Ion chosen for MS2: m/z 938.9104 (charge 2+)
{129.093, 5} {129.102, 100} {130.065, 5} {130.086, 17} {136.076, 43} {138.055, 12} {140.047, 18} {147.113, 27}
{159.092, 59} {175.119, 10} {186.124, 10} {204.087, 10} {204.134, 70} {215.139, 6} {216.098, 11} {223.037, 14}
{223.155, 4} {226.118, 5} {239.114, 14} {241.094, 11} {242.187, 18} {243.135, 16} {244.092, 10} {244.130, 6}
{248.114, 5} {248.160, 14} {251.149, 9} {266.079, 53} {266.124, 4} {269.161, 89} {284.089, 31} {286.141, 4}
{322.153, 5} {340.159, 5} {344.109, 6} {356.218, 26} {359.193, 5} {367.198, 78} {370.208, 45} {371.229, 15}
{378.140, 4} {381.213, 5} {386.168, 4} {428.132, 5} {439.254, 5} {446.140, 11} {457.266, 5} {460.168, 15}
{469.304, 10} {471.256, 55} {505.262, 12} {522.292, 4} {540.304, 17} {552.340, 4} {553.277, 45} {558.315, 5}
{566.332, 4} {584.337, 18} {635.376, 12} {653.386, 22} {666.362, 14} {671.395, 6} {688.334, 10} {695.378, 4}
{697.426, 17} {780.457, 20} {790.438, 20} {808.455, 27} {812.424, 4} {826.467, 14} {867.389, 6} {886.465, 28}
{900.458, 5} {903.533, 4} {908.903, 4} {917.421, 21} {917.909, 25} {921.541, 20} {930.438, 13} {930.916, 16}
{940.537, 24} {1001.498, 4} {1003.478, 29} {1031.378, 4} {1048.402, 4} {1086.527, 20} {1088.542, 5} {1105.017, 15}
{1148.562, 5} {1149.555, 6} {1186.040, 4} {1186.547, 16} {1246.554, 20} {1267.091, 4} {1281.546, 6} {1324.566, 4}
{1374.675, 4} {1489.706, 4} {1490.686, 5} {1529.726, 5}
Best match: no reliable match

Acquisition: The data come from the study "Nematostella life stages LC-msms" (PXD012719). Sample source (organism): Nematostella vectensis. For digestion, trypsin was used. Acquisition: HCD on Q Exactive.